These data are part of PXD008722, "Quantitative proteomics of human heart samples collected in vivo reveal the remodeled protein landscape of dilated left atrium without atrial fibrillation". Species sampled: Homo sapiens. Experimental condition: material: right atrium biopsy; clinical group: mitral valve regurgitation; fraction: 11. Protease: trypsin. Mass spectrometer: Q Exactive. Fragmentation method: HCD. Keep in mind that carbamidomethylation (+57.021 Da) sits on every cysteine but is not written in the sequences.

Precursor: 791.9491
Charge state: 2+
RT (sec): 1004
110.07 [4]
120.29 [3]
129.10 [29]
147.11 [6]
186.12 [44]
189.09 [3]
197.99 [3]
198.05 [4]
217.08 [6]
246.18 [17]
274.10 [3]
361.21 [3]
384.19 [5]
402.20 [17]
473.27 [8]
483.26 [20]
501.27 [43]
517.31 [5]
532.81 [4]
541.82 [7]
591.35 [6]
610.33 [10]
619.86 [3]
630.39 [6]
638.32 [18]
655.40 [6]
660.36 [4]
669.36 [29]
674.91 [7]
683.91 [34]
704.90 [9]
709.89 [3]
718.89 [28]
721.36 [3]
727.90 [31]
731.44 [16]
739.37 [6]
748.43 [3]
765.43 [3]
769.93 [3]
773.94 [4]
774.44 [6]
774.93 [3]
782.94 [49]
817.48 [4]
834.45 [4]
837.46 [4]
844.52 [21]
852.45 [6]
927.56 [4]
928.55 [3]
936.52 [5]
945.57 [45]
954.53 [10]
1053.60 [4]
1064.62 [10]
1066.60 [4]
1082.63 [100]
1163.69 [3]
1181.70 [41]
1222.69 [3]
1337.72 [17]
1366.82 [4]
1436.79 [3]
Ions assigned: 147.11: y1; 246.18: y2; 361.21: y3; 517.31: y4; 630.39: y5; 731.44: y6; 844.52: y7; 945.57: y8; 1082.63: y9; 541.82: y9++; 1181.70: y10; 591.35: y10++; 655.40: y11++; 1366.82: y12; 683.91: y12++; 748.43: y13++; 217.08: b2; 274.10: b3; 402.20: b4; 501.27: b5; 638.32: b6; 739.37: b7; 852.45: b8; 1066.60: b10; 1222.69: b11; 1337.72: b12; 669.36: b12++; 1436.79: b13; 718.89: b13++; 129.10: y1-H2O; 927.56: y8-H2O; 928.55: y8-NH3; 1064.62: y9-H2O; 532.81: y9-H2O++; 1163.69: y10-H2O; 674.91: y12-H2O++; 384.19: b4-H2O; 483.26: b5-H2O; 721.36: b7-H2O; 834.45: b8-H2O; 660.36: b12-H2O++; 709.89: b13-H2O++; 189.09: a2; 473.27: a5; 610.33: a6; 782.94: precursor-H2O++; 186.12: int. GK; 110.07: imm. H
Top candidate: SEGKVHTLTLRDVK (confidence 99%)
Theoretical neutral mass: 1581.8839 Da | Mass error: -0.1 ppm | Intensity explained: 88% | Observed mass: 1581.884 Da | Residues whose order the peaks leave open: none